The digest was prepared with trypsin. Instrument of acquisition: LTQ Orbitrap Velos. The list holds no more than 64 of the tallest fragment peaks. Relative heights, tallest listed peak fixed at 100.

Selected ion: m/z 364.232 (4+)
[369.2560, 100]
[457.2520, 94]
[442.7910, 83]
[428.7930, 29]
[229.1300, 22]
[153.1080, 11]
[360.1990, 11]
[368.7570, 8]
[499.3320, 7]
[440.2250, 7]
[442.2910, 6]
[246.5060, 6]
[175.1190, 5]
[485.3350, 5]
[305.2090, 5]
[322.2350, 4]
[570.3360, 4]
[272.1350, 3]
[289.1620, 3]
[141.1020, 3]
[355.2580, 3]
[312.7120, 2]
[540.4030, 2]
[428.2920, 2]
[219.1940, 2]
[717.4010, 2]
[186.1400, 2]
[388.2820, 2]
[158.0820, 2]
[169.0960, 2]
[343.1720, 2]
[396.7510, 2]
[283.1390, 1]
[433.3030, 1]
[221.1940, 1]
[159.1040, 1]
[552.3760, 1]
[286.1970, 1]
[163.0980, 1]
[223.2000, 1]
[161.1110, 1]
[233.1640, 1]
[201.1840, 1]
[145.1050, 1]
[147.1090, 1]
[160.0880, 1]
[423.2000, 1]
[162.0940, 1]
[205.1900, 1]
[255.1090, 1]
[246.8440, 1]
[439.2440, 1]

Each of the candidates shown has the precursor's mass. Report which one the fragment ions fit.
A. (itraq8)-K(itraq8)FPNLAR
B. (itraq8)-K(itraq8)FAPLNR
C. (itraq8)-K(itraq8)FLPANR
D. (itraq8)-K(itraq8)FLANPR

Option C: (itraq8)-K(itraq8)FLPANR.

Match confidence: near certain, 99%
What each peak is: PA-28 internal = 141.10; PA internal = 169.10; y(1) = 175.12; y(4)(2+) = 229.13; y(2)-17 = 272.14; PAN internal = 283.14; y(2) = 289.16; y(3)-17 = 343.17; y(3) = 360.20; b(1)(2+) = 369.26; y(4)-18 = 439.24; y(4)-17 = 440.23; b(2)(2+) = 442.79; y(4) = 457.25; b(3)(2+) = 499.33; y(5) = 570.34; y(6) = 717.40